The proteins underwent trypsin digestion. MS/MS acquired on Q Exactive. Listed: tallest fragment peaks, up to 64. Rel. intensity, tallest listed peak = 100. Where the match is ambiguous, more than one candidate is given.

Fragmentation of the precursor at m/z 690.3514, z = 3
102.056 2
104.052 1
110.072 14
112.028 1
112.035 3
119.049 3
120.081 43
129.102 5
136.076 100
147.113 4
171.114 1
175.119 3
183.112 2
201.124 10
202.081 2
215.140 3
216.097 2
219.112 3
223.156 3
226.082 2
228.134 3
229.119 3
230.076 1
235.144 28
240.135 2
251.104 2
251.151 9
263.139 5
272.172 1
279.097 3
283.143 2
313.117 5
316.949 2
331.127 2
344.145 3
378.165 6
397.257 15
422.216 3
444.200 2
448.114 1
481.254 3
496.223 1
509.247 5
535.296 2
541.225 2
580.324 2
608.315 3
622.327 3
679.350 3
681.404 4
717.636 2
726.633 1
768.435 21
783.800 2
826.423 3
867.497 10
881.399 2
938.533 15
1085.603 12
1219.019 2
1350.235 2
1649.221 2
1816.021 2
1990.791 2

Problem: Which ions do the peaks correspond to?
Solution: imm. H = 110.072, imm. F = 120.081, y1-H2O = 129.102, imm. Y = 136.076, y1 = 147.113, internal AV = 171.114, internal DL-CO = 201.124, internal DN-CO = 202.081, internal NT = 216.097, internal FA = 219.112, internal IH-CO = 223.156, internal NI = 228.134, internal DL = 229.119, internal DN = 230.076, a2 = 235.144, internal YD-CO = 251.104, internal IH = 251.151, b2 = 263.139, internal YD = 279.097, internal DNT = 331.127, internal DLD = 344.145, b3 = 378.165, y3 = 397.257, internal GNIH = 422.216, y6 = 681.404, y7 = 768.435, y8 = 867.497, y9 = 938.533, y10 = 1085.603

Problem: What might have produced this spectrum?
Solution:
1. VYDLDNTYFAVSGNIHIK [0.99]

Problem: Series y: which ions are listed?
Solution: y1, y3, y6, y7, y8, y9 and y10.

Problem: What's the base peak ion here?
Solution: The peak at m/z 136.076 is the ion imm. Y, which here means the immonium ion of tyrosine.